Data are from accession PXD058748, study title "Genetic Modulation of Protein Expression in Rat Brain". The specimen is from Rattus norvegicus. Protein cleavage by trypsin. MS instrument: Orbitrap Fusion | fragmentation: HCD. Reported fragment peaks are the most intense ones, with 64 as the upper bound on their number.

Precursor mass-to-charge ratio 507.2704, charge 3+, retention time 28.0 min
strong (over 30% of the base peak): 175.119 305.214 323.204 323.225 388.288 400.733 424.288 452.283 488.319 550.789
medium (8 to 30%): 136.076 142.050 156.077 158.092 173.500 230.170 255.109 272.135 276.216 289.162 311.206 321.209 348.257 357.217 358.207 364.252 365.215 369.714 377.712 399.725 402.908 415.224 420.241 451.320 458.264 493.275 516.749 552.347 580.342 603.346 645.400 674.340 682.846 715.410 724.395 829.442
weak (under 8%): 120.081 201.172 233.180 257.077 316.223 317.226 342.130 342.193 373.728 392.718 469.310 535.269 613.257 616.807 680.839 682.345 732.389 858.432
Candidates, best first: {"[TMTpro]-DDRPEDLSLR": "99%"}
Modified residues: a TMTpro tag on the N-terminus; Chemical formula: C57[13C]7H107N17[15N]2O23; Monoisotopic mass: 1518.7963 Da; Error: -4.5 ppm; Protein: Afamin (Afm, P36953); Taxon: Rattus norvegicus
Ions assigned:
158.092,y1-NH3
175.119,y1
305.214,whole tag
342.130,int(PED)
358.207,y3-NH3
415.224,y7(2+)
420.241,b1
488.319,y4
493.275,y8(2+)
516.749,b6(2+)
535.269,b2
550.789,y9(2+)
603.346,y5
616.807,b8(2+)
674.340,b3-NH3
732.389,y6
829.442,y7